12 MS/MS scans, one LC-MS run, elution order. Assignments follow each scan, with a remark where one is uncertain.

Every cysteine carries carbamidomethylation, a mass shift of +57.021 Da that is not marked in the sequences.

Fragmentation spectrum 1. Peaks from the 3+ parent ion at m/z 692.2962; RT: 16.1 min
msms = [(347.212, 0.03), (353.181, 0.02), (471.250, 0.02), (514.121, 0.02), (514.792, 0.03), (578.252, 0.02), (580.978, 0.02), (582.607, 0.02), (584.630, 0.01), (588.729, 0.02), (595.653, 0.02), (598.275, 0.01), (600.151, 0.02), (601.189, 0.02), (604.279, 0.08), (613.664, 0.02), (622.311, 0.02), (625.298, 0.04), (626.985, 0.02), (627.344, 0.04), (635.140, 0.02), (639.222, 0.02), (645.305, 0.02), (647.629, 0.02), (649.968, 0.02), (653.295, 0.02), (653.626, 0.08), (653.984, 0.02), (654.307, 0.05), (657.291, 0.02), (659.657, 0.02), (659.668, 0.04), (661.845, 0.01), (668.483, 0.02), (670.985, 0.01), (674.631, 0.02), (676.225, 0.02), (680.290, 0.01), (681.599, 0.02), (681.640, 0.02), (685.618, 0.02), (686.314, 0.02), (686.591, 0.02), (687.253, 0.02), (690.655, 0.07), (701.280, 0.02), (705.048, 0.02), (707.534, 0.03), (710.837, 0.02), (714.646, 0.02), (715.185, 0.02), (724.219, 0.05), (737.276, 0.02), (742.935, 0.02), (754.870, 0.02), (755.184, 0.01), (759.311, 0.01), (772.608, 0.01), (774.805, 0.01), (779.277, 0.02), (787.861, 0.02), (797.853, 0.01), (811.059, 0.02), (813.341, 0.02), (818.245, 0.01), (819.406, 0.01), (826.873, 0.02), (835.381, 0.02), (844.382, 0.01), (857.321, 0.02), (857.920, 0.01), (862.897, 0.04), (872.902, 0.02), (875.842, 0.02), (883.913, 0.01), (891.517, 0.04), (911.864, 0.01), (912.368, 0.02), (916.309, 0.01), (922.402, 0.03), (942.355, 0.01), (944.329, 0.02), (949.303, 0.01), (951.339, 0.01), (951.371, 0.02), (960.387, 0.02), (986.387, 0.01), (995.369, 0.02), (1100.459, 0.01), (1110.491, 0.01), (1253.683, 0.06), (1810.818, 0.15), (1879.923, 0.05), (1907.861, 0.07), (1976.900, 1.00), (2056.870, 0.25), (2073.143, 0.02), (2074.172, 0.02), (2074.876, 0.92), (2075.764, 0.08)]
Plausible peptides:
#1 S(ph)PSSESS(ph)PQHPTPPARPR (confidence 80%)
#2 another sequence or form (confidence 20%)
Fragment assignments:
- 347.212: y6(2+)
- 514.792: y9(2+)
- 604.279: y16(3+)
- 627.344: y11(2+)
- 661.845: y12-H3PO4(2+)
- 710.837: y12(2+)
- 724.219: b7-H3PO4
- 891.517: y8
- 942.355: b17-NH3(2+)
- 1253.683: y11
- 1810.818: y16
- 1907.861: y17
- 2074.876: parent

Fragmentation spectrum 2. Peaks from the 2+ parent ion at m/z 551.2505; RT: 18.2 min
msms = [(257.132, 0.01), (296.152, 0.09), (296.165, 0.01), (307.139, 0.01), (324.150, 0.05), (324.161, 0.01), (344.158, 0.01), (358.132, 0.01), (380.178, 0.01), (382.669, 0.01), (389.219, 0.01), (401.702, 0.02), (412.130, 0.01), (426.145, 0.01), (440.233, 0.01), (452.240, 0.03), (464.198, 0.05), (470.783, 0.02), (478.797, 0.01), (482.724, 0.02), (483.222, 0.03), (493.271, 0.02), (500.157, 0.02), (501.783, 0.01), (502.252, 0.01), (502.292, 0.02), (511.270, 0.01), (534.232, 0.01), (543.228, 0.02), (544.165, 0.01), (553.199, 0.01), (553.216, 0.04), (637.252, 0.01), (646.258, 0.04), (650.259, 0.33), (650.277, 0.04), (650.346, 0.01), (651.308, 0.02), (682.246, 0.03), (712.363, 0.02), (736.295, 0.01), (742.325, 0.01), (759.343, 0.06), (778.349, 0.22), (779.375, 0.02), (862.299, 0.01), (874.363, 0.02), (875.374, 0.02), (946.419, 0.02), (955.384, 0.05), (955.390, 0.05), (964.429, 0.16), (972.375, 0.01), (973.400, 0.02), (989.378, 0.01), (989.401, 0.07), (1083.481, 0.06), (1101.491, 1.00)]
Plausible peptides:
#1 HWKPYY(ph)K (confidence 80%)
#2 HWKPY(ph)YK (confidence 20%)
Same sequence; the site is what is uncertain.
From protein: Protein HEXIM1 (HEXIM1, O94992)
Fragment assignments (top candidate):
- 296.152: a2
- 324.150: b2
- 389.219: int. KPY
- 452.240: b3
- 482.724: y6(2+)
- 502.252: parent-H3PO4(2+)
- 553.199: y3
- 650.259: y4
- 712.363: b5
- 778.349: y5
- 955.384: b6
- 964.429: y6
- 1101.491: parent

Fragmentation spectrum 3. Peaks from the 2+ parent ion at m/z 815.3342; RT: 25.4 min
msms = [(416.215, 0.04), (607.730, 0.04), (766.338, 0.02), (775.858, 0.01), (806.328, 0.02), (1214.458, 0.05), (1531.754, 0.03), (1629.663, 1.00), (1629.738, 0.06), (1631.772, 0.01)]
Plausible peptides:
#1 KSEAPDY(ph)Y(ph)EVIR (confidence 60%)
#2 another sequence or form (confidence 40%)
Fragment assignments:
- 416.215: b4
- 607.730: y8(2+)
- 766.338: parent-H3PO4(2+)
- 806.328: parent-H2O(2+)
- 1214.458: y8
- 1629.663: parent

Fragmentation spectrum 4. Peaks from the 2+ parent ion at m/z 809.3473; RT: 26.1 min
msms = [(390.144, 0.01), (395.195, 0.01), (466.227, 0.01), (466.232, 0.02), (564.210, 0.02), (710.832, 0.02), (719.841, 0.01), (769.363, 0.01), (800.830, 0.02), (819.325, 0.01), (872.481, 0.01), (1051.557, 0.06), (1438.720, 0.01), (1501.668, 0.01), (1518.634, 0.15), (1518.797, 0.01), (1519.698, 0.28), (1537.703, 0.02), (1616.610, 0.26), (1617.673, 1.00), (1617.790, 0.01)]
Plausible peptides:
#1 RLSS(ph)QFENSVY(ph)K (confidence 30%)
#2 RLS(ph)SQFENSVY(ph)K (confidence 25%)
#3 another sequence or form (confidence 45%)
Same sequence; the site is what is uncertain.
Fragment assignments (top candidate):
- 390.144: y2
- 800.830: parent-NH3(2+)
- 819.325: y6
- 1617.673: parent

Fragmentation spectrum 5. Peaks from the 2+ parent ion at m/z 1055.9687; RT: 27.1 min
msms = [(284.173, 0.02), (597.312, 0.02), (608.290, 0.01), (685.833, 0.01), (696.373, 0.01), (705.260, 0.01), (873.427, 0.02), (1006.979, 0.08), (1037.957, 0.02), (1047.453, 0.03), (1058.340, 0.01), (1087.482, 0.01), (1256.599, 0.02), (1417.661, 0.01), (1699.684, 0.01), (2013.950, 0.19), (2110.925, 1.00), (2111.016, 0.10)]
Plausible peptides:
#1 S(ph)LSQGSTNSNMLDVQGGAHK (confidence 35%)
#2 SLSQGS(ph)TNSNMLDVQGGAHK (confidence 20%)
#3 SLS(ph)QGSTNSNMLDVQGGAHK (confidence 20%)
#4 SLSQGST(ph)NSNMLDVQGGAHK (confidence 10%)
Same sequence; the site is what is uncertain.
From protein: Rap guanine nucleotide exchange factor 6 (RAPGEF6, Q8TEU7)
Fragment assignments (top candidate):
- 284.173: y2
- 597.312: y6
- 685.833: y13(2+)
- 696.373: y7
- 1006.979: parent-H3PO4(2+)
- 1047.453: parent-NH3(2+)
- 1256.599: y12
- 1699.684: b16
- 2110.925: parent

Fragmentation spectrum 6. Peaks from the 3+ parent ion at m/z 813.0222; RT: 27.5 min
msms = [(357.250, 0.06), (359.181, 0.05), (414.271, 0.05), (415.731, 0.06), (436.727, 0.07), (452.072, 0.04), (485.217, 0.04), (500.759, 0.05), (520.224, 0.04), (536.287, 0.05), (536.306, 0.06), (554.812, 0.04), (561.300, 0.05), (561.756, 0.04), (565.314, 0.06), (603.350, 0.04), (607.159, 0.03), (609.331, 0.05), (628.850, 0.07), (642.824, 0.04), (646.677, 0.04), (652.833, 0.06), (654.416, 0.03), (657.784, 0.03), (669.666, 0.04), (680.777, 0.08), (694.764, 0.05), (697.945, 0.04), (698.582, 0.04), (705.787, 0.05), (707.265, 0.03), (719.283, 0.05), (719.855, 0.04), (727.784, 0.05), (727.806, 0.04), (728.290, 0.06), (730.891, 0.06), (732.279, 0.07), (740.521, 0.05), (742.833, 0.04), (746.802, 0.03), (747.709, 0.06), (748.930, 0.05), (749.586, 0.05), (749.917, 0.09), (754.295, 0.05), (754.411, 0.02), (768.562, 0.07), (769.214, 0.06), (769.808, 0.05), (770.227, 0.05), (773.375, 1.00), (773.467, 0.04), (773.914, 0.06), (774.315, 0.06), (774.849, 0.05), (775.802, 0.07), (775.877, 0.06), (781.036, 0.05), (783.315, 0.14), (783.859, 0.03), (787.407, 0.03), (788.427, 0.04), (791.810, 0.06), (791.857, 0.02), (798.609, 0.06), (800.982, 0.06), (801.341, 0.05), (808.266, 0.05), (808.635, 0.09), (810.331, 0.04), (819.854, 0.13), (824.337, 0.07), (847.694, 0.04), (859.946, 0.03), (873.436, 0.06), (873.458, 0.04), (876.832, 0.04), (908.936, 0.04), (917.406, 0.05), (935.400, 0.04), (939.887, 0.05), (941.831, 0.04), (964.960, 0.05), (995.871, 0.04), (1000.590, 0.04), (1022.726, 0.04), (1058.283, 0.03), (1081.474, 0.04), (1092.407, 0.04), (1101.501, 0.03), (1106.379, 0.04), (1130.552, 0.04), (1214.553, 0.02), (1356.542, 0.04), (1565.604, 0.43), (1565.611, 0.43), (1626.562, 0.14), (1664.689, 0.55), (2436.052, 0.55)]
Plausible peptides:
#1 S(ph)GERPVTAGEEDEQVPDSIDAR (confidence 45%)
#2 SGERPVT(ph)AGEEDEQVPDSIDAR (confidence 15%)
#3 another sequence or form (confidence 40%)
Same sequence; the site is what is uncertain.
Fragment assignments (top candidate):
- 436.727: y8(2+)
- 500.759: y9(2+)
- 561.300: y5
- 719.283: b13(2+)
- 742.833: y13-H2O(2+)
- 773.375: y7
- 774.315: b14-H2O(2+)
- 783.315: b14(2+)
- 783.859: b15-H3PO4(2+)
- 824.337: b15-NH3(2+)
- 917.406: b9-H2O
- 935.400: b9
- 1565.611: b14
- 1664.689: b15

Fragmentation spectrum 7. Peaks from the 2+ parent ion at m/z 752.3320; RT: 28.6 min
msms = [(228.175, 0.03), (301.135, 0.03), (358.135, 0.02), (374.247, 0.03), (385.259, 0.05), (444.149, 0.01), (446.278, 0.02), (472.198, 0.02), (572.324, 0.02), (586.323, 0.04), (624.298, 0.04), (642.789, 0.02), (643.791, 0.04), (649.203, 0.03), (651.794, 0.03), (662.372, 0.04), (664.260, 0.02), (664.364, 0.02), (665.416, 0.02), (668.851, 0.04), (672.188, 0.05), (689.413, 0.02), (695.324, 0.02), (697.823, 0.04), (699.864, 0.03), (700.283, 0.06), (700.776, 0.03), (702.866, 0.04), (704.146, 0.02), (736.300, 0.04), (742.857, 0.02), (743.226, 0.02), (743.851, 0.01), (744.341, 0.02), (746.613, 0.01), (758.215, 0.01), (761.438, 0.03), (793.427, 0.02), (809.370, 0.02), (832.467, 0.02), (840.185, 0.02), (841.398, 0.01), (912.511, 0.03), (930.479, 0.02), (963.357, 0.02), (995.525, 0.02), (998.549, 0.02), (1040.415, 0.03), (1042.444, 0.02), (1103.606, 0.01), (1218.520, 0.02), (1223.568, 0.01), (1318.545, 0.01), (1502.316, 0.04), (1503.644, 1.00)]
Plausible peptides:
#1 GKY(ph)Y(ph)AVNYPLR (confidence 90%)
Modified residues: phosphorylation on Y3 and phosphorylation on Y4
Mass error: +8.9 ppm
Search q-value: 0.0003
From protein: Histone deacetylase 1 (HDAC1, Q13547)
Fragment assignments:
- 385.259: y3
- 662.372: y5
- 672.188: b4
- 743.226: b5
- 761.438: y6
- 832.467: y7
- 1318.545: y9

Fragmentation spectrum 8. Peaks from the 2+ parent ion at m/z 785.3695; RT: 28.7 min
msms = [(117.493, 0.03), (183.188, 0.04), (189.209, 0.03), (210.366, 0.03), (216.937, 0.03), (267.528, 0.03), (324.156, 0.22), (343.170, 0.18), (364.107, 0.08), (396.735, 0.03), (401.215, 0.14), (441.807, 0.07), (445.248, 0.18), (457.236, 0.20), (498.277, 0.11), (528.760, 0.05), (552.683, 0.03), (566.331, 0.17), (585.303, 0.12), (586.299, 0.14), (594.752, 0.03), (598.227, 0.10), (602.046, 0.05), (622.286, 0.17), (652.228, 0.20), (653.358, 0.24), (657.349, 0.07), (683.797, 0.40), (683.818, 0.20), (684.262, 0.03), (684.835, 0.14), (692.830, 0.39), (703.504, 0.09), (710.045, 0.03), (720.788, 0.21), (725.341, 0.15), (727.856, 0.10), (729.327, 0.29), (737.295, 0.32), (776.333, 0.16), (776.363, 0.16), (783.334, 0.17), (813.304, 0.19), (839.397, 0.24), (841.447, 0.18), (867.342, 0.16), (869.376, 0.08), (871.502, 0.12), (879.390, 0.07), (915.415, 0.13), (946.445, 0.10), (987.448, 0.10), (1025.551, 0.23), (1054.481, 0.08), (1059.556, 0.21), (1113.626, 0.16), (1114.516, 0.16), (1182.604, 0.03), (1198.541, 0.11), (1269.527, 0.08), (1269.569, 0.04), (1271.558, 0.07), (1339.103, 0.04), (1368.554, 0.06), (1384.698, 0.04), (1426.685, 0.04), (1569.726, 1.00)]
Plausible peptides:
#1 GQLGTY(ph)TIASPPER (confidence 85%)
#2 another sequence or form (confidence 15%)
Modified residues: phosphorylation on Y6
Mass error: +0.5 ppm
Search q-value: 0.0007
From protein: Dedicator of cytokinesis protein 7 (DOCK7, Q96N67)
Fragment assignments:
- 401.215: y3
- 457.236: b5
- 498.277: y4
- 585.303: y5
- 683.818: y12-H2O(2+)
- 692.830: y12(2+)
- 776.363: parent-H2O(2+)
- 1054.481: b10-H2O
- 1271.558: y11
- 1569.726: parent

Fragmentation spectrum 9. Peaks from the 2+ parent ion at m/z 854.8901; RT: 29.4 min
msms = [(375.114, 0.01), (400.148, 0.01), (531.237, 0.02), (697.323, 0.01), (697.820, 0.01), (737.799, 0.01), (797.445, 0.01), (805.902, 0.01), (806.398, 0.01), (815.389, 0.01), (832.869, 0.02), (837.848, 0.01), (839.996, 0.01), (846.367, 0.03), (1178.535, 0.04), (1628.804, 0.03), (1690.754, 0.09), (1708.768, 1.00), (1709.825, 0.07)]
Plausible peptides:
#1 LSDNTPEHY(ph)LVQGR (confidence 60%)
#2 another sequence or form (confidence 40%)
Fragment assignments:
- 531.237: b5
- 697.323: y11(2+)
- 697.820: y11(2+)+i
- 805.902: parent-H3PO4(2+)
- 806.398: parent-H3PO4(2+)+i
- 815.389: y6
- 846.367: parent-NH3(2+)
- 1178.535: y9
- 1708.768: parent

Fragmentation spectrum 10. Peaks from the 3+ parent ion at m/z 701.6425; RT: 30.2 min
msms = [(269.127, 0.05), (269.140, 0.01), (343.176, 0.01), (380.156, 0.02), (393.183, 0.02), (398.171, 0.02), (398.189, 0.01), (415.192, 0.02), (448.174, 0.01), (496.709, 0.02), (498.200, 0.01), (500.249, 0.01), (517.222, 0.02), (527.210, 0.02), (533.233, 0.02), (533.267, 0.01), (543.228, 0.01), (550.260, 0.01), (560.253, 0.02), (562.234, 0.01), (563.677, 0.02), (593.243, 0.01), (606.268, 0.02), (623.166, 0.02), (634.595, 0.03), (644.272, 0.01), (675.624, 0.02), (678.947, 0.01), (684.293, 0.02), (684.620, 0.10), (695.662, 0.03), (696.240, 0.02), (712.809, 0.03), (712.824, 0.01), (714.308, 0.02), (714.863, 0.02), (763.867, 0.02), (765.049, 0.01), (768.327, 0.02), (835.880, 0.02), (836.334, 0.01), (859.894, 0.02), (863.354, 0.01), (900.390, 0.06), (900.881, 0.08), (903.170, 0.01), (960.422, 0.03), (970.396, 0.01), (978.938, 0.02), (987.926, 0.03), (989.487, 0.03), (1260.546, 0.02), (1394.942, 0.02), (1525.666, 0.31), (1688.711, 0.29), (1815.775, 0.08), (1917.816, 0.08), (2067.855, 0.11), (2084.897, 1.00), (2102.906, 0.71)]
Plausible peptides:
#1 QGTQYTFSSIEREEY(ph)GK (confidence 80%)
#2 another sequence or form (confidence 20%)
Fragment assignments:
- 269.127: b3-H2O
- 398.171: b4-NH3
- 415.192: b4
- 543.228: y8-H2O(2+)
- 560.253: b5-H2O
- 712.809: y11(2+)
- 836.334: y13-NH3(2+)
- 900.390: y14-NH3(2+)
- 970.396: b16-NH3(2+)
- 987.926: y16(2+)
- 1525.666: y12
- 1688.711: y13
- 1917.816: y15
- 2102.906: parent

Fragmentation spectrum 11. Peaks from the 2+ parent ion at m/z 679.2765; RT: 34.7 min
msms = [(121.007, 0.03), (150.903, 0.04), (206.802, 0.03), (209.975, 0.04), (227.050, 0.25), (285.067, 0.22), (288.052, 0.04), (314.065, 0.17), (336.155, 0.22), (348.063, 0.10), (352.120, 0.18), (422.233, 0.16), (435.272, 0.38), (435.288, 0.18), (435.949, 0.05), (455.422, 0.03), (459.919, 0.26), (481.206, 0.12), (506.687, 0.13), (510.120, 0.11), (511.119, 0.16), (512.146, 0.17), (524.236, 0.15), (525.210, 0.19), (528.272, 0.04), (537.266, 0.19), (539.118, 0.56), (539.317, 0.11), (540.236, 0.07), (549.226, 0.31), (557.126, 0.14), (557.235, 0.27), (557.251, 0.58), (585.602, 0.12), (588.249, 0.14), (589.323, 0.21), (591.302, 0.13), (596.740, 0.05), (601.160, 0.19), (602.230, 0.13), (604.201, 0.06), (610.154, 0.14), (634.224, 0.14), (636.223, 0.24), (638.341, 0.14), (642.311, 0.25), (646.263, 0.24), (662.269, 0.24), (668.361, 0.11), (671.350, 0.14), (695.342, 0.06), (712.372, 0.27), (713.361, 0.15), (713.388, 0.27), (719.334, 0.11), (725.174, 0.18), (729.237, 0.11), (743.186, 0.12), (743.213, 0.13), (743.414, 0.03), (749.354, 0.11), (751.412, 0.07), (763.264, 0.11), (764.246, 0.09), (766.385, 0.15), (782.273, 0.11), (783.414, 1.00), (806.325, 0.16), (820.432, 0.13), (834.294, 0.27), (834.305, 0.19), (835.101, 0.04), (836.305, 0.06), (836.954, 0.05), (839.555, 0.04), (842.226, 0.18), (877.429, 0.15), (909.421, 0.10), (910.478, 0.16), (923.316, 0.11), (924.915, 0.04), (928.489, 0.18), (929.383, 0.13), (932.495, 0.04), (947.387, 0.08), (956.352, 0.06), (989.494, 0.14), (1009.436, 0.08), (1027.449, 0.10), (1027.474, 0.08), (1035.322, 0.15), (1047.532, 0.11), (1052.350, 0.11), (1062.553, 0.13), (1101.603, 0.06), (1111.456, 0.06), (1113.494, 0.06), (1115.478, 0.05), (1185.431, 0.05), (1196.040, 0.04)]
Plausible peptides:
#1 EDSY(ph)ANYFIR (confidence 80%)
#2 EDS(ph)YANYFIR (confidence 10%)
Same sequence; the site is what is uncertain.
Fragment assignments (top candidate):
- 435.272: y3
- 557.126: b4-H2O
- 557.235: y8(2+)
- 695.342: y5-NH3
- 712.372: y5
- 743.186: b6-NH3
- 766.385: y6-NH3
- 783.414: y6
- 1009.436: y7-NH3
- 1052.350: b8-H2O
- 1113.494: y8

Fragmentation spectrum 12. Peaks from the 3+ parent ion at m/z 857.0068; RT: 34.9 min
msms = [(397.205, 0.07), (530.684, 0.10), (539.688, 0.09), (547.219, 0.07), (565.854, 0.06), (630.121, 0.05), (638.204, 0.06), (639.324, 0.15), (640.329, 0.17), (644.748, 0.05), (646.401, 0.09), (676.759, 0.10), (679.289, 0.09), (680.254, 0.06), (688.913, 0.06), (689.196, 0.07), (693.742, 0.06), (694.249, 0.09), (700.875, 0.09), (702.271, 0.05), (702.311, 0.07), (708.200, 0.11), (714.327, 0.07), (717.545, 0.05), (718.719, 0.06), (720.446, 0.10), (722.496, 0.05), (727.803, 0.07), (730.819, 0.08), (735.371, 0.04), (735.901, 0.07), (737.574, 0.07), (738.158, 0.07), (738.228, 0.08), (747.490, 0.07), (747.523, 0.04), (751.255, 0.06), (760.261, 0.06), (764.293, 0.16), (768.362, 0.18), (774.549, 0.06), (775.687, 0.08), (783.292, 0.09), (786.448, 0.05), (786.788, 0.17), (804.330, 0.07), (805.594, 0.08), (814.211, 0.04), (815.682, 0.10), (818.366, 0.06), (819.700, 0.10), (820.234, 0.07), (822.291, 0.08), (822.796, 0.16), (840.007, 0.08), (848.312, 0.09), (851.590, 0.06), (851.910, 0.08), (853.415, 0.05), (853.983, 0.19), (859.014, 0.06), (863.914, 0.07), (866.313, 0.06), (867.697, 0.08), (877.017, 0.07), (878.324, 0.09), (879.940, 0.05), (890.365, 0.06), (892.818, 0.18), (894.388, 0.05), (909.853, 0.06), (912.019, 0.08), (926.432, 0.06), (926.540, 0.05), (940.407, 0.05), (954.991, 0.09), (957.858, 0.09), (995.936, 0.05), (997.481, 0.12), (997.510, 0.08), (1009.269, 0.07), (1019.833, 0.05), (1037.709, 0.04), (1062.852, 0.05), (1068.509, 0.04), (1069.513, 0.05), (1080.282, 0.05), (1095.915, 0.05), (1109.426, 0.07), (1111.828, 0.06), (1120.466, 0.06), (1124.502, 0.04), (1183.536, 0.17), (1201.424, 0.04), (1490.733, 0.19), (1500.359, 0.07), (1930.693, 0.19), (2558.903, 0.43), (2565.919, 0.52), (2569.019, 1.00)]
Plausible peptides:
#1 TATCHS(ph)SSS(ph)PPIDAASAEPYGFR (confidence 25%)
#2 T(ph)ATCHSSSS(ph)PPIDAASAEPYGFR (confidence 20%)
#3 TAT(ph)CHSSSS(ph)PPIDAASAEPYGFR (confidence 15%)
#4 another sequence or form (confidence 40%)
Same sequence; the site is what is uncertain.
Fragment assignments (top candidate):
- 539.688: b10-H3PO4(2+)
- 639.324: y5
- 644.748: b12-H3PO4(2+)
- 693.742: b12(2+)
- 694.249: b12(2+)+i
- 702.271: b13-H3PO4(2+)
- 738.228: b6
- 751.255: b13(2+)
- 768.362: y6
- 822.291: b15(2+)
- 926.432: y8
- 997.481: y9
- 1068.509: y10
- 1069.513: y10+i
- 1095.915: b20(2+)
- 1183.536: y11
- 1490.733: y14
- 1930.693: b18
- 2569.019: parent

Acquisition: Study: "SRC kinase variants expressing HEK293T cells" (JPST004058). The biological source of the sample is Homo sapiens. Recorded for this sample: strain: HEK293T; material: cell lysate; extract: TiO2 phosphopeptide enrichment. Enzyme used for proteolysis: trypsin.